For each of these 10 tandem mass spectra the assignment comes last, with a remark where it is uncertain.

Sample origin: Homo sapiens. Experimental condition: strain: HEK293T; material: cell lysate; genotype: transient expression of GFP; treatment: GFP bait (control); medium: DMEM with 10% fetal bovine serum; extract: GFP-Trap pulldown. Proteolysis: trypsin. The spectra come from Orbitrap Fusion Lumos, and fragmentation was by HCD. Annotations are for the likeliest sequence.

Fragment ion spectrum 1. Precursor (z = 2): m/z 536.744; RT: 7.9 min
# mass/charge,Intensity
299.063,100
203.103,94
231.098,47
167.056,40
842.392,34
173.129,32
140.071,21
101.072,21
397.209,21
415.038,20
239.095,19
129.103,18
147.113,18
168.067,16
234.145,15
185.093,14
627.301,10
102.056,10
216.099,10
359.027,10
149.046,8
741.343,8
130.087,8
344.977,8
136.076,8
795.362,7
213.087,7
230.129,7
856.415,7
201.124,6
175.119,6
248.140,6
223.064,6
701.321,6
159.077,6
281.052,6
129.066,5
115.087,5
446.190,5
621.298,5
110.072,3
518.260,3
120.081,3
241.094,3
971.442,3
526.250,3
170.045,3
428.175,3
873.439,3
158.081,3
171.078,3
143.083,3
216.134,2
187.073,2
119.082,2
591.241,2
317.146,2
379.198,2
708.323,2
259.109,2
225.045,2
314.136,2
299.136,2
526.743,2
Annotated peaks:
m/z 102.06: immonium E
m/z 129.10: y1-H2O
m/z 130.09: y1-NH3
m/z 136.08: immonium Y
m/z 147.11: y1
m/z 203.10: a2
m/z 213.09: b2-H2O
m/z 216.13: y2-H2O
m/z 231.10: b2
m/z 234.15: y2
m/z 299.14: int. TNT-H2O
m/z 314.14: b3-H2O
m/z 317.15: int. TNT
m/z 379.20: y3-H2O
m/z 397.21: y3
m/z 428.18: b4-H2O
m/z 446.19: b4
m/z 526.25: y4
m/z 627.30: y5
m/z 741.34: y6
m/z 842.39: y7
m/z 971.44: y8
Sequence: TETNTEYSK (confidence 99%)

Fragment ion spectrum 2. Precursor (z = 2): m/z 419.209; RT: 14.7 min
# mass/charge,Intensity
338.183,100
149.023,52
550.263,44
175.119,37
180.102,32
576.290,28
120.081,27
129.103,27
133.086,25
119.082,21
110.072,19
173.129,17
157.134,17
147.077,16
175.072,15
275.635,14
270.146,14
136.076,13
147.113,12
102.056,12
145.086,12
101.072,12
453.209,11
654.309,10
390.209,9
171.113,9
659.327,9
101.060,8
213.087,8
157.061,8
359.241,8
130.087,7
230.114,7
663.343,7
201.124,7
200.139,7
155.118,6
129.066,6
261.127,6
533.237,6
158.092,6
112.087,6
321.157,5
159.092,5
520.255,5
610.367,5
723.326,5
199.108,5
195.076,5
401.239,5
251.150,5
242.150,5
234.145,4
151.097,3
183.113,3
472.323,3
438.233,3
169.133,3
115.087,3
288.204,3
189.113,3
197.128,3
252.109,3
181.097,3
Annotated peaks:
m/z 112.09: immonium R-NH3
m/z 136.08: immonium Y
m/z 147.08: a2
m/z 157.06: b2-H2O
m/z 158.09: y1-NH3
m/z 175.07: b2
m/z 175.12: y1
m/z 270.15: b3-H2O
m/z 275.64: y4++
m/z 321.16: y2-NH3
m/z 338.18: y2
m/z 453.21: y3
m/z 533.24: y4-NH3
m/z 550.26: y4
m/z 663.34: y5
Sequence: SSLPDYR (confidence 99%)

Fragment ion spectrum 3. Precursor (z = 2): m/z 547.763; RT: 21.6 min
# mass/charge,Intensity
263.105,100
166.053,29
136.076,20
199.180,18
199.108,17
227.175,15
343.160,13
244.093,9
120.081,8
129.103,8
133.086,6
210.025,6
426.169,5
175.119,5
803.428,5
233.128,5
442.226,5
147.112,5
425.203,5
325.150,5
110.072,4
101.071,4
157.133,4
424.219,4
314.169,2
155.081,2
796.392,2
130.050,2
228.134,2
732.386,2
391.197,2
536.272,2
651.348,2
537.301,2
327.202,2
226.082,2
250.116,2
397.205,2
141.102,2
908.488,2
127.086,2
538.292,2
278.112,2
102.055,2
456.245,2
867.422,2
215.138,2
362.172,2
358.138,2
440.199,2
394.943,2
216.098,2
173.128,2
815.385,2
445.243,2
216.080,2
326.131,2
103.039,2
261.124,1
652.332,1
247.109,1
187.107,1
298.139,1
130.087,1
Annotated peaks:
m/z 101.07: a1
m/z 102.06: y1-CH4SO
m/z 136.08: immonium Y
m/z 166.05: y1
m/z 199.11: y2-CH4SO
m/z 216.10: a2
m/z 226.08: b2-H2O
m/z 228.13: int. LN
m/z 233.13: int. YP-CO
m/z 244.09: b2
m/z 250.12: int. NY-CO
m/z 261.12: int. YP
m/z 263.11: y2
m/z 278.11: int. NY
m/z 314.17: int. DVV
m/z 325.15: b3-H2O
m/z 326.13: b3-NH3
m/z 327.20: int. VLN
m/z 343.16: b3
m/z 362.17: y3-CH4SO
m/z 391.20: int. LNY
m/z 424.22: b4-H2O
m/z 425.20: b4-NH3
m/z 426.17: y3
m/z 442.23: b4
m/z 537.30: b5-H2O
m/z 651.35: b6-H2O
m/z 652.33: b6-NH3
m/z 815.39: b7-NH3
Sequence: QDVVLNYPM(ox) (confidence 99%)

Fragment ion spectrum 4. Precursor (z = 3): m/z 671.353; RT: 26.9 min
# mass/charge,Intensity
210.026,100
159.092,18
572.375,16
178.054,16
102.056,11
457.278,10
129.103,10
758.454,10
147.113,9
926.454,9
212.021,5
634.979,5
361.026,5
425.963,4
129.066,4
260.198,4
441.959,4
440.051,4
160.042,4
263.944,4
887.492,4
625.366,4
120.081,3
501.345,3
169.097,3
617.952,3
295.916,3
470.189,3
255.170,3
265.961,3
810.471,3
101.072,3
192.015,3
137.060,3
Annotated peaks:
m/z 101.07: immonium Q
m/z 102.06: immonium E
m/z 129.10: y1-H2O
m/z 147.11: y1
m/z 159.09: immonium W
m/z 260.20: y2
m/z 457.28: b4
m/z 470.19: int. PAEGD
m/z 501.35: y5
m/z 572.38: y6
m/z 625.37: b6
m/z 758.45: y7
m/z 887.49: y8
m/z 926.45: b9
Sequence: KSQLPAEGDAGAEWAAAVLK (confidence 90%)

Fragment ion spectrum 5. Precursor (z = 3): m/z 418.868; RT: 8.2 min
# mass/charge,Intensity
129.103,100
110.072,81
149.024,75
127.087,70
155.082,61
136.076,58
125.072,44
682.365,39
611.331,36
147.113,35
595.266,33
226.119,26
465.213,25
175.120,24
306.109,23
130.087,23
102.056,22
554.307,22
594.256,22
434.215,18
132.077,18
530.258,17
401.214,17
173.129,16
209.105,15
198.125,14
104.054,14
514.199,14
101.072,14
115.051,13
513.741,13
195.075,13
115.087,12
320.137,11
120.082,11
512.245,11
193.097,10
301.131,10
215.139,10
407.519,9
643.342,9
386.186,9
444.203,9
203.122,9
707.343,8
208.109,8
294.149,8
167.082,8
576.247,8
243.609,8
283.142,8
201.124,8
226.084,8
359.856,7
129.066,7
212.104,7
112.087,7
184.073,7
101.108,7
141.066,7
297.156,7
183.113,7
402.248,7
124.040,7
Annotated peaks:
m/z 101.07: immonium Q
m/z 101.11: immonium K
m/z 102.06: immonium E
m/z 104.05: immonium M
m/z 110.07: immonium H
m/z 129.10: y1-H2O
m/z 130.09: y1-NH3
m/z 147.11: y1
m/z 195.08: b2-NH3
m/z 212.10: b2
m/z 294.15: y2
m/z 297.16: int. PQA
m/z 401.21: y4-CH4SO
m/z 434.22: int. PQAH
m/z 465.21: y4
m/z 513.74: y9-NH3++
m/z 530.26: y5-CH4SO
m/z 576.25: y5-H2O
m/z 594.26: y5
m/z 643.34: y6-CH4SO
m/z 707.34: y6
Sequence: NPQAHIEGNM(ox)K (confidence 99%)

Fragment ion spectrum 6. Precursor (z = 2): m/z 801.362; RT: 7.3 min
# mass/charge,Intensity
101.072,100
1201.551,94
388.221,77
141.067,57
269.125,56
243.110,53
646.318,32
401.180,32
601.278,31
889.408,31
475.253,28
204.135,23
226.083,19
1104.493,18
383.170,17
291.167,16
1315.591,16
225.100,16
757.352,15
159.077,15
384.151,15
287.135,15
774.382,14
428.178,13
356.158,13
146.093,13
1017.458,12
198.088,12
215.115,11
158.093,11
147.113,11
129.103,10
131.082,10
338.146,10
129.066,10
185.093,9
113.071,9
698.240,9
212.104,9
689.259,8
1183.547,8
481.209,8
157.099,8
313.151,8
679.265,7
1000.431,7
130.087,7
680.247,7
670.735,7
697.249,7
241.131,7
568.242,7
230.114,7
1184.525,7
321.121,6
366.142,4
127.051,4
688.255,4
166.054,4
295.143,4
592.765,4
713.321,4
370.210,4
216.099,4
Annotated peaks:
m/z 101.07: immonium Q
m/z 129.10: y1-H2O
m/z 130.09: y1-NH3
m/z 131.08: a2
m/z 141.07: b2-H2O
m/z 147.11: y1
m/z 157.10: int. PS-CO
m/z 159.08: b2
m/z 185.09: int. PS
m/z 198.09: int. SQ-H2O
m/z 204.14: y2
m/z 212.10: int. NP
m/z 215.12: int. QN-CO
m/z 216.10: int. SQ
m/z 230.11: int. TQ
m/z 243.11: int. QN
m/z 269.13: b3-H2O
m/z 287.14: b3
m/z 291.17: y3
m/z 295.14: int. PSQ-H2O
m/z 313.15: int. PSQ
m/z 356.16: int. GNSP
m/z 370.21: y4-H2O
m/z 383.17: b4-H2O
m/z 384.15: b4-NH3
m/z 388.22: y4
m/z 401.18: b4
m/z 428.18: int. PSQD
m/z 475.25: y5
m/z 481.21: b5-NH3
m/z 568.24: b6-NH3
m/z 592.77: y12-NH3++
m/z 601.28: y12++
m/z 646.32: y7
m/z 713.32: b7
m/z 757.35: y8-NH3
m/z 774.38: y8
m/z 889.41: y9
m/z 1000.43: y10-NH3
m/z 1017.46: y10
m/z 1104.49: y11
m/z 1183.55: y12-H2O
m/z 1184.53: y12-NH3
m/z 1201.55: y12
m/z 1315.59: y13
Sequence: GTQNPSQDQGNSPSGK (confidence 99%)

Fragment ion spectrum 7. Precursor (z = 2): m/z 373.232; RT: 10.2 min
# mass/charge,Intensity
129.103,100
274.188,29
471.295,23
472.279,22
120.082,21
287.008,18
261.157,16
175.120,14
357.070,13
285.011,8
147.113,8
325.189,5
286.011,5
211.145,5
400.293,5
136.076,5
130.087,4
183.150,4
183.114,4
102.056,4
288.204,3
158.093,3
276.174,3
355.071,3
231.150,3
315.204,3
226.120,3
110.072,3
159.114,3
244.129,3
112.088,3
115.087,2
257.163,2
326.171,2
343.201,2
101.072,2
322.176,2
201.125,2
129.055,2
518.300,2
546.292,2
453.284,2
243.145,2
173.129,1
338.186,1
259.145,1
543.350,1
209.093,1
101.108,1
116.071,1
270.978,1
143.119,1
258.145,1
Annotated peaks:
m/z 101.11: a1
m/z 102.06: immonium E
m/z 129.10: y1-H2O
m/z 130.09: y1-NH3
m/z 147.11: y1
m/z 243.15: y3-H2O
m/z 244.13: y3-NH3
m/z 258.15: b2
m/z 261.16: y3
m/z 471.30: y5-NH3
Sequence: KEVKGGK (confidence 25%)

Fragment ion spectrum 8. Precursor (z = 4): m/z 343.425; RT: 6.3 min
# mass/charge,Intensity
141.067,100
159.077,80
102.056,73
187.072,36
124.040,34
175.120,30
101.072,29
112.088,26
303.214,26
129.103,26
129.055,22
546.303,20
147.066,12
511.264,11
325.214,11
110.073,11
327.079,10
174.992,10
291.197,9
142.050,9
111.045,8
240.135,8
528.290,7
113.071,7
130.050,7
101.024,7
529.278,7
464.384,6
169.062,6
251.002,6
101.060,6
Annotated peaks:
m/z 101.07: immonium Q
m/z 102.06: immonium E
m/z 112.09: immonium R-NH3
m/z 159.08: a2
m/z 169.06: b2-H2O
m/z 175.12: y1
m/z 187.07: b2
m/z 303.21: y2
m/z 528.29: y4-H2O
m/z 529.28: y4-NH3
m/z 546.30: y4
Sequence: GEGERPAQNEKR (confidence 90%)

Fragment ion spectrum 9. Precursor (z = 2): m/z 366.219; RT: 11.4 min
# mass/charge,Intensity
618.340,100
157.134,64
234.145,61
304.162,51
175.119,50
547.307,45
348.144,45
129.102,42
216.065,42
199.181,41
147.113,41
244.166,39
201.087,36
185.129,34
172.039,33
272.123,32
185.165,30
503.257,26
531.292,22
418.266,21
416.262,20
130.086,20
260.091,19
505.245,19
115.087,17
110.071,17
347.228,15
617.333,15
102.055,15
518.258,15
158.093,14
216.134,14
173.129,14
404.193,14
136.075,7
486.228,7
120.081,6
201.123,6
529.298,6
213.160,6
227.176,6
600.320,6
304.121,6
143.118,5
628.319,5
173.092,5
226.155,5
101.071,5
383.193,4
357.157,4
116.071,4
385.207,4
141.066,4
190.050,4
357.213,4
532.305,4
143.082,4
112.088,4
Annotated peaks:
m/z 102.06: immonium E
m/z 129.10: y1-H2O
m/z 130.09: y1-NH3
m/z 147.11: y1
m/z 157.13: a2
m/z 185.13: b2
m/z 201.12: y4-NH3++
m/z 216.13: y2-H2O
m/z 234.15: y2
m/z 272.12: int. AEA
m/z 347.23: y3
m/z 357.21: precursor-H2O++
m/z 385.21: b4
m/z 418.27: y4
m/z 529.30: y5-H2O
m/z 547.31: y5
m/z 618.34: y6
Sequence: IAEALSK (confidence 99%)

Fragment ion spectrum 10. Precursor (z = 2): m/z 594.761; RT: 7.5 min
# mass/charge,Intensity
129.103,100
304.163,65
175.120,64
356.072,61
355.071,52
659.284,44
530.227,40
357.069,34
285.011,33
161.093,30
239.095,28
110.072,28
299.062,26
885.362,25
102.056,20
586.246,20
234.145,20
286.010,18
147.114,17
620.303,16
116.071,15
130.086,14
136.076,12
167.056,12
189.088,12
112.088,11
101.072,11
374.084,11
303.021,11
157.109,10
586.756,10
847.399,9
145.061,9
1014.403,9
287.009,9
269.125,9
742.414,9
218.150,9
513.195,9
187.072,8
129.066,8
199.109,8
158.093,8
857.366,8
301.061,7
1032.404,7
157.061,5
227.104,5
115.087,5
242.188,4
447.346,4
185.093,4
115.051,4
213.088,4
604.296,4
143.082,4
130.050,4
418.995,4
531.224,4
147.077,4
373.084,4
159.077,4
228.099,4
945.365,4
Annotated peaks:
m/z 102.06: immonium E
m/z 112.09: immonium R-NH3
m/z 157.11: y1-H2O
m/z 158.09: y1-NH3
m/z 175.12: y1
m/z 269.13: b2-NH3
m/z 304.16: y2
m/z 513.20: b4-NH3
m/z 530.23: b4
m/z 586.25: precursor-NH3++
m/z 857.37: a7
m/z 885.36: b7
m/z 1014.40: b8
Sequence: REEDEPEER (confidence 98%)